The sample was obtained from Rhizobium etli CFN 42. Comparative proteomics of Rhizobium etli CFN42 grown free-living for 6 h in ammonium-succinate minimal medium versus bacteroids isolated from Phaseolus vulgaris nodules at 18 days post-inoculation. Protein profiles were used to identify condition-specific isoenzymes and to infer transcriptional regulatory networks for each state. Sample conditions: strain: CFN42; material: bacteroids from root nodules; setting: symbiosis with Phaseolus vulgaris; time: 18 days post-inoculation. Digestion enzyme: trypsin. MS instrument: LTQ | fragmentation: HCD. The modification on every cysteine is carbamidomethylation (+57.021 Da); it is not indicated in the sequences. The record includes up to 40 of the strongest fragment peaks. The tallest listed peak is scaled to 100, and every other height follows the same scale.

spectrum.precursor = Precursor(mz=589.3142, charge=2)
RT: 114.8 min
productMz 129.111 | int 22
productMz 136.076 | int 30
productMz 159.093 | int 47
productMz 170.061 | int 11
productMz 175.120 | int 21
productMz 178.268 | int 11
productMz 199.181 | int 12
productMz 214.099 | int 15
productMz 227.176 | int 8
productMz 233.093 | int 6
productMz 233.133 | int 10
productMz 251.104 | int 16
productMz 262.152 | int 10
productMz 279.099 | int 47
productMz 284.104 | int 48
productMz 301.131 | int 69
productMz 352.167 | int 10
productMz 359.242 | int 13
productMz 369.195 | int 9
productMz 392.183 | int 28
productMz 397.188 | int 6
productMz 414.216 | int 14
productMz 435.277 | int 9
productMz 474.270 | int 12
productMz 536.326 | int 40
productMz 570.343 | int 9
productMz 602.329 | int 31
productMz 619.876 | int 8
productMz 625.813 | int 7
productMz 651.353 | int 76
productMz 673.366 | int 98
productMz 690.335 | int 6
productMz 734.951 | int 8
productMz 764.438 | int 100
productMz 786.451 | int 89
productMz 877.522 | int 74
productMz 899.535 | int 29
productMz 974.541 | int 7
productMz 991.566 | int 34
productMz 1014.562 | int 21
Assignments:
175.120	y1
359.242	y3
474.270	y4
602.329	y5
673.366	y6
786.451	y7
899.535	y8
1014.562	y9
279.099	b2
392.183	b3
251.104	a2
136.076	immonium Y
Match: YDILAQDALR
Probability correct: 99%
Calculated mass: 1176.6139 Da
Error: -0.0 ppm
Matched intensity: 39%
Cleavages seen: 8 of 9
Protein: Hypothetical conserved protein (RHE_CH02800, Q2K6G7)
Organism: Rhizobium etli
Order taken from the database: A8-L9